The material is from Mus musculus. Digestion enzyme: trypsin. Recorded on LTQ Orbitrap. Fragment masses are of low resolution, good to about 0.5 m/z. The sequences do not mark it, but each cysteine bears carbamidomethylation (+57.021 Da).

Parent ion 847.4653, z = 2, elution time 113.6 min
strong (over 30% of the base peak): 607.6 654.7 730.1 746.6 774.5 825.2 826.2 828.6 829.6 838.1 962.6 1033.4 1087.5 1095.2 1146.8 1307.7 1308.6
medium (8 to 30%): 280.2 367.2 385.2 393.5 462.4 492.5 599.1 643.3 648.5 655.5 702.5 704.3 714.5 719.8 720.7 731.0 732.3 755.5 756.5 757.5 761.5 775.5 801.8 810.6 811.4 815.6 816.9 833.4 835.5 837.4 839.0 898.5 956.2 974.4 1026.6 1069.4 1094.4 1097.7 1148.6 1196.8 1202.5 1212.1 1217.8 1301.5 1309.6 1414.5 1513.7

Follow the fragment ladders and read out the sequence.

From precursor m/z 847.4653 and charge 2+, the neutral mass comes to 1692.916 Da.

y ladder as read from the C-terminus, with water plus a proton (19.018) as the base:
y2 280.2: +261.2 = perhaps C(+57.02) + T, or F + N, or M(+15.99) + N (order unknown)
y4 492.5: +212.3 = perhaps D + P, or L/I + V (order unknown)
y5 607.6: +115.1 = D
y7 833.4: +225.8 = perhaps E + P, or L/I + L/I (order unknown)
y8 962.6: +129.2 = E
y9 1033.4: +70.8 = A
y10 1146.8: +113.4 = L/I
y11 1217.8: +71.0 = A
From the final y ion to the whole peptide (MH+): 476.1 = an open gap

Stepping through the b ions from the N-terminus, beginning from a proton (1.007):
b 732.3: +731.3 = an open gap
b 974.4: +242.1 = perhaps E + L/I, or K/Q + N (order unknown)
b 1087.5: +113.1 = L/I
b 1202.5: +115.0 = D
b 1301.5: +99.0 = V
b 1414.5: +113.0 = L/I
b 1513.7: +99.2 = V
Delta (MH+ - H2O - last b): 162.2 = an open gap

The complement of y 833.4 lies 112.9 from b 974.4: L/I

From these steps alone: <gap 476.1>ALAELLDVLV<gap 162.2>. L stands for leucine or isoleucine, which have the same mass.

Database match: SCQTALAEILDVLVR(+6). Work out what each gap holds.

SC(cam)QT accounts for the 476.1 gap (calc. 476.169).
R(+6) accounts for the 162.2 gap (calc. 162.121).
Calculated mass 1692.918 Da; observed 1692.916 Da.

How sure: confident
Marked peaks: 280.2: y(2); 492.5: y(4); 607.6: y(5); 643.3: b(6)-H2O; 732.3: b(7); 833.4: y(7); 838.1: p-H2O 2+; 956.2: b(9)-H2O; 962.6: y(8); 974.4: b(9); 1033.4: y(9); 1069.4: b(10)-H2O; 1087.5: b(10); 1146.8: y(10); 1202.5: b(11); 1217.8: y(11); 1301.5: b(12); 1414.5: b(13); 1513.7: b(14)